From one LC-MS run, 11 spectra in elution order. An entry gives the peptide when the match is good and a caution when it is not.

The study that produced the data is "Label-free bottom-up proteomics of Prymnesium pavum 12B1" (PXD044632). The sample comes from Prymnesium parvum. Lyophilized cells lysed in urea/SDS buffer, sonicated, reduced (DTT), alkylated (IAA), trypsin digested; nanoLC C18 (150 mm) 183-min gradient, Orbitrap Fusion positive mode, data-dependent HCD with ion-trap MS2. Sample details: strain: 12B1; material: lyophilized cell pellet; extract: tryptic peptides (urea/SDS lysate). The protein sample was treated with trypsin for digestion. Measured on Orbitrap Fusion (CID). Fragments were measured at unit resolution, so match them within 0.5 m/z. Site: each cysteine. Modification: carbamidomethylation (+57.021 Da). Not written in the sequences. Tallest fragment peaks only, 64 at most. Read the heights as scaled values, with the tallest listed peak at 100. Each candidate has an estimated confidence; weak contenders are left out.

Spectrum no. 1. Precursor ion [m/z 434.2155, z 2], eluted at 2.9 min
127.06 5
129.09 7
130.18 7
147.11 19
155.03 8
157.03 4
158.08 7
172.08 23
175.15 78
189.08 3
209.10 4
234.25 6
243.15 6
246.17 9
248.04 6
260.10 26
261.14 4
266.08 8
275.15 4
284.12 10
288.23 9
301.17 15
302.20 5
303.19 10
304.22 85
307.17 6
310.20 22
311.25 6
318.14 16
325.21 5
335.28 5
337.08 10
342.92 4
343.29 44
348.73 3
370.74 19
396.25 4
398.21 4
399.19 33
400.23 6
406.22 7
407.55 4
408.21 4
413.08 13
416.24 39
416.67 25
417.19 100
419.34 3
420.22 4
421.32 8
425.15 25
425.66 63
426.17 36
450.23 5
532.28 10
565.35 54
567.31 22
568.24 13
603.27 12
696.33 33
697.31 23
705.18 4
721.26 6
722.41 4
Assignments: no assignments
Possible peptides: unidentified
Neutral mass: 866.416 Da

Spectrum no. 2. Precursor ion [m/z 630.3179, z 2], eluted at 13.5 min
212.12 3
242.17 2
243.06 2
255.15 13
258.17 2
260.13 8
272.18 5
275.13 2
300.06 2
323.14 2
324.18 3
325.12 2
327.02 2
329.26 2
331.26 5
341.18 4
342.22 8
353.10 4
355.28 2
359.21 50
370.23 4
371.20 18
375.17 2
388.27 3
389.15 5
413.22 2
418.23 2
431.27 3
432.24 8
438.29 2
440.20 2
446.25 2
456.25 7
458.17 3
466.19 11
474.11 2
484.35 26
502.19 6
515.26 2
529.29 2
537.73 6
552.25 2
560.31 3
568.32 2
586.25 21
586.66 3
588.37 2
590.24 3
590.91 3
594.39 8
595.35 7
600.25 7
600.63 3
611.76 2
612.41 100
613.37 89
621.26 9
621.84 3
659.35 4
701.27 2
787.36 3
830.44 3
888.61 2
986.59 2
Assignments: no assignments
Possible peptides: no reliable match
Neutral mass: 1258.621 Da

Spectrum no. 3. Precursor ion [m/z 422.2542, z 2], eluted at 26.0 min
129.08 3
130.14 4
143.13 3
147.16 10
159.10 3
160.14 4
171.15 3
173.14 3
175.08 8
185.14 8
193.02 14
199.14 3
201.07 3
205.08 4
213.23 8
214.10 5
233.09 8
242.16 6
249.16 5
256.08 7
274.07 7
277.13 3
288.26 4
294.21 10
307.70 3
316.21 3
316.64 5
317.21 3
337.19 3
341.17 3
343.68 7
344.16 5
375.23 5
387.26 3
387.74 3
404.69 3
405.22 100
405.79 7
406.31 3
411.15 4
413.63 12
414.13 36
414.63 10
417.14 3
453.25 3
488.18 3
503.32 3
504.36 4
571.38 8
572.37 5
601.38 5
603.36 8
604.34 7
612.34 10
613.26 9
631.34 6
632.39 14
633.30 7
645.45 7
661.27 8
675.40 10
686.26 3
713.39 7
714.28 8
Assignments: no assignments
Possible peptides: no reliable match
Neutral mass: 842.494 Da

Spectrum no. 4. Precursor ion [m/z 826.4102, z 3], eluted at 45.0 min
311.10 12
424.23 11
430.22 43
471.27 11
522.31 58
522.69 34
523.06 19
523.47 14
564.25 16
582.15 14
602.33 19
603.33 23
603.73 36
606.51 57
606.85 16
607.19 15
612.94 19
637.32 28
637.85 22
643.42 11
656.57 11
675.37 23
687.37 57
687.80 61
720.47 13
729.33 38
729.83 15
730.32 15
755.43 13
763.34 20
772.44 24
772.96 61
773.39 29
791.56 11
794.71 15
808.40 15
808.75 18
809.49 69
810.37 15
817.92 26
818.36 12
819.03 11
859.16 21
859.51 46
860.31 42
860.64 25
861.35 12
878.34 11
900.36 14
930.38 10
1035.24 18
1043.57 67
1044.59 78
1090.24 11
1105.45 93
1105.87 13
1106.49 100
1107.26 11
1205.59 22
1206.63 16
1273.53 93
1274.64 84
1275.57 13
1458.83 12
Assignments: no assignments
Possible peptides: unassigned
Neutral mass: 2476.209 Da

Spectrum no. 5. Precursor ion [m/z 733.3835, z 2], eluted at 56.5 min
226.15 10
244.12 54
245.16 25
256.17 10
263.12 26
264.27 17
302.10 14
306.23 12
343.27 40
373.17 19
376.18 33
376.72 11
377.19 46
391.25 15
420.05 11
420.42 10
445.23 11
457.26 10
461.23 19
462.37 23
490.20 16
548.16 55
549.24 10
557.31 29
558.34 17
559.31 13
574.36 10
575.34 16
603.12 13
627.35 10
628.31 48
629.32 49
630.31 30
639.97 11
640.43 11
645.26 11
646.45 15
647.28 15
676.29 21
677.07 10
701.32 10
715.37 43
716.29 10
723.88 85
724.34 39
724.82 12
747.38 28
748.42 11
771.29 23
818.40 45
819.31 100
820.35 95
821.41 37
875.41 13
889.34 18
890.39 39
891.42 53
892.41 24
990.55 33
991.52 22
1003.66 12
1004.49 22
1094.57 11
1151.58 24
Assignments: no assignments
Possible peptides: no confident match
Neutral mass: 1464.752 Da

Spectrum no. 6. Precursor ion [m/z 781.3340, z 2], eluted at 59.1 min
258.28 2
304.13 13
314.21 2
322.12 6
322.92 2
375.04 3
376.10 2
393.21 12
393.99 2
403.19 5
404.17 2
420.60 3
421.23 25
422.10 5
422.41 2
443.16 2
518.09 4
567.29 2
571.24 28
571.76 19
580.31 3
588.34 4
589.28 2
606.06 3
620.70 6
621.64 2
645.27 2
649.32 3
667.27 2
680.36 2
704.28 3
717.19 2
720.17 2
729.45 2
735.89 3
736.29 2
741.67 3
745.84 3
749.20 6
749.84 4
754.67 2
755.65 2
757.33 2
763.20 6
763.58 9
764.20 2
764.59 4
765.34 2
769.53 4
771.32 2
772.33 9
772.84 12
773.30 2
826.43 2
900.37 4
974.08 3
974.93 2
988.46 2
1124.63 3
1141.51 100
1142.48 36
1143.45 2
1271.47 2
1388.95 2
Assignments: no assignments
Possible peptides: none found
Neutral mass: 1560.653 Da

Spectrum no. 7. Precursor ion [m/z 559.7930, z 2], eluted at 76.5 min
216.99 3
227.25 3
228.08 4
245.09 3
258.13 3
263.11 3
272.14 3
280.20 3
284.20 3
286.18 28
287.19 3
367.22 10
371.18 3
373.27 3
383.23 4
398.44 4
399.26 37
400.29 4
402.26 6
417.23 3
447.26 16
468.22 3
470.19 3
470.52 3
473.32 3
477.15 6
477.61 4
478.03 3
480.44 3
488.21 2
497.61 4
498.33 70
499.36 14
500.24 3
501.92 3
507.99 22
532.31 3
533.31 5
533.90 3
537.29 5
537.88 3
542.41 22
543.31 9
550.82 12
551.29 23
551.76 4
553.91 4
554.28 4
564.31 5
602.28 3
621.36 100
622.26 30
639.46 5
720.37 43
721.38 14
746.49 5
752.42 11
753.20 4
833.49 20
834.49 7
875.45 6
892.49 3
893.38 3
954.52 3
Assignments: 564.31 (y4); 621.36 (y5 +G); 720.37 (y6 +V); 833.49 (y7 +L); 286.18 (b3 +DGL); 399.26 (b4 +L); 498.33 (b5 +V); 537.29 (b6-H2O); 258.13 (a3); 371.18 (a4); 550.82 (parent-H2O++); 400.29 (b4 isotope); 499.36 (b5 isotope); 622.26 (y5 isotope); 721.38 (y6 isotope); 834.49 (y7 isotope)
Possible peptides:
#1 DGLLVGPYER (95%)
Error: -4.8 ppm | Neutral mass: 1117.571 Da

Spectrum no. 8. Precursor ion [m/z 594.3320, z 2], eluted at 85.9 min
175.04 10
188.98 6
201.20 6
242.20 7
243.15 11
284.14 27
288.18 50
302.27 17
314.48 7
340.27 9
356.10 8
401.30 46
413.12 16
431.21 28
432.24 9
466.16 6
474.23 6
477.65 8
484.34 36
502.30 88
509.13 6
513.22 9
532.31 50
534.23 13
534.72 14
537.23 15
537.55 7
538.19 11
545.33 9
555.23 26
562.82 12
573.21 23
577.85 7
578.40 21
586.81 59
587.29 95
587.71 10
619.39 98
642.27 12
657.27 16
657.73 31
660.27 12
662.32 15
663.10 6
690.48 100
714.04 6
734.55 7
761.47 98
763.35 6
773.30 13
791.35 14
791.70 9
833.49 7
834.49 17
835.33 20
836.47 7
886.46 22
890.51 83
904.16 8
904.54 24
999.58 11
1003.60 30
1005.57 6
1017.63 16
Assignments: no assignments
Possible peptides: no reliable match
Neutral mass: 1186.649 Da

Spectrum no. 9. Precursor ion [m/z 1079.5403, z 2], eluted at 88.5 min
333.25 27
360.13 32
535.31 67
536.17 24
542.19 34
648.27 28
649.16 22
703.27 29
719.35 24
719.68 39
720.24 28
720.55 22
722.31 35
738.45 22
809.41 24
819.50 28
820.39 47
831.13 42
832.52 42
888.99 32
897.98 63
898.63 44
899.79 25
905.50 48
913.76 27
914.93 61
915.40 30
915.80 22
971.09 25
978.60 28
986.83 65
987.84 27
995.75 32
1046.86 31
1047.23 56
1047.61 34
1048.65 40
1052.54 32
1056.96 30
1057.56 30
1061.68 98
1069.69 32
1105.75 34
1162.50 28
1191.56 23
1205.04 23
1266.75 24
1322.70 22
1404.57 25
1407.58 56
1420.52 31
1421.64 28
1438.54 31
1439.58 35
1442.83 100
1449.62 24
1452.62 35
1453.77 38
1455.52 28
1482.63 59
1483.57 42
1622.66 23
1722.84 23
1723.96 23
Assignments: no assignments
Possible peptides: unidentified
Neutral mass: 2157.066 Da

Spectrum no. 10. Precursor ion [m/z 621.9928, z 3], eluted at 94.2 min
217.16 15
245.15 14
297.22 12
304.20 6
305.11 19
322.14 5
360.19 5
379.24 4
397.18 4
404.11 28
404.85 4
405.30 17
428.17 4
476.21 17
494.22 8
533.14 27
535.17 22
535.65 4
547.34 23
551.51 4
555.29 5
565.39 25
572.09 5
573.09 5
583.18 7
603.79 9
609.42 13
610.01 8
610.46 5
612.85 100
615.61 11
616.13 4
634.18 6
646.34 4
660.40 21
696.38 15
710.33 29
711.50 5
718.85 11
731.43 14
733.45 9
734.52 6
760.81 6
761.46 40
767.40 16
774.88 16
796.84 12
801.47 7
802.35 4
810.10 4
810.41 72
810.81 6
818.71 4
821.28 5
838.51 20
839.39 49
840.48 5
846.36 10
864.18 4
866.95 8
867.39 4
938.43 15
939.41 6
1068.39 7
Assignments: 646.34 (y5); 733.45 (y6 +S); 846.36 (y7 +L); 731.43 (y14++); 774.88 (y15++ +S); 810.41 (y16++ +A); 866.95 (y17++ +L); 245.15 (b2 +ML); 610.01 (b13++); 217.16 (a2); 616.13 (parent-H2O+++)
Possible peptides:
#1 MLASSTDVAAALSEELKK (90%)
Error: -5.0 ppm | Neutral mass: 1862.957 Da

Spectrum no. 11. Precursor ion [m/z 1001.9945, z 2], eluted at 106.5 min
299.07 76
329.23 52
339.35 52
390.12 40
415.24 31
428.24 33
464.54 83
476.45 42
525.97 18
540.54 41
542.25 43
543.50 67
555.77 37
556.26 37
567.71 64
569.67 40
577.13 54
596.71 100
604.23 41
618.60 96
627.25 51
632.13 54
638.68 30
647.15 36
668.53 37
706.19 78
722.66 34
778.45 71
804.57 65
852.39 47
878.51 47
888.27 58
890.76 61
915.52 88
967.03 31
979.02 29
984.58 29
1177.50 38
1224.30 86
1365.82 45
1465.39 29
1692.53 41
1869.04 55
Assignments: no assignments
Possible peptides: unknown
Neutral mass: 2001.974 Da